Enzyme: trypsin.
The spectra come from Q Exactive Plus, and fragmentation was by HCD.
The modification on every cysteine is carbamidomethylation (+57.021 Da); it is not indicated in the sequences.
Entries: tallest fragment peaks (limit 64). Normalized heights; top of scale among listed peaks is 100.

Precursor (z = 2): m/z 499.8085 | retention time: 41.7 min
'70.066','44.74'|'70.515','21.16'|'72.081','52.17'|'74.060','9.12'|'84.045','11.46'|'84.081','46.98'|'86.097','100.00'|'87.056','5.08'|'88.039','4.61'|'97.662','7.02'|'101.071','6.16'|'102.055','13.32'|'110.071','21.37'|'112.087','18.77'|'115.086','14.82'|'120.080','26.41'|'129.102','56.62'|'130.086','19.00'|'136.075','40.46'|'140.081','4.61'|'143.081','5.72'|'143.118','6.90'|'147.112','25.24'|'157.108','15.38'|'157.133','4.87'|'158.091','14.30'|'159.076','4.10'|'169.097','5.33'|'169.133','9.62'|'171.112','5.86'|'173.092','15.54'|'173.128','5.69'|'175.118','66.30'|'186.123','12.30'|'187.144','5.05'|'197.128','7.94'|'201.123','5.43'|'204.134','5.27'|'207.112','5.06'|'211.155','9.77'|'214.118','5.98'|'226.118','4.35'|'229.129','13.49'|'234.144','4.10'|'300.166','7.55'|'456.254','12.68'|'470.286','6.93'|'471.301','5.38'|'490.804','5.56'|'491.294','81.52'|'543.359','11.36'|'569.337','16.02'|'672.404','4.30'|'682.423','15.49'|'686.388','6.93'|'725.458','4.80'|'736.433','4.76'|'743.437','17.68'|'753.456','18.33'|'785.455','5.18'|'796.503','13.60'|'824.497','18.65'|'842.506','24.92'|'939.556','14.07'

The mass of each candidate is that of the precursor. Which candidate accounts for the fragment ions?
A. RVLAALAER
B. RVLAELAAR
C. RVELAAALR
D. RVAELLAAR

D, i.e. RVAELLAAR. b and y ions matched in the spectrum: 4 for A, 7 for B, 5 for C and 10 for D.

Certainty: 99%
Fragment matches: 72.081: imm. V, 84.045: imm. E-H2O, 86.097: imm. L/I, 102.055: imm. E, 112.087: imm. R-NH3, 115.086: int. AA-CO, 143.081: int. AA, 143.118: int. VA-CO, 157.108: y1-H2O, 158.091: y1-NH3, 171.112: int. VA, 175.118: y1, 229.129: y2-NH3, 300.166: y3-NH3, 456.254: b4, 490.804: precursor-H2O^2, 491.294: precursor-NH3^2, 543.359: y5, 569.337: b5, 672.404: y6, 682.423: b6, 736.433: b7-NH3, 743.437: y7, 753.456: b7, 796.503: a8, 824.497: b8, 842.506: y8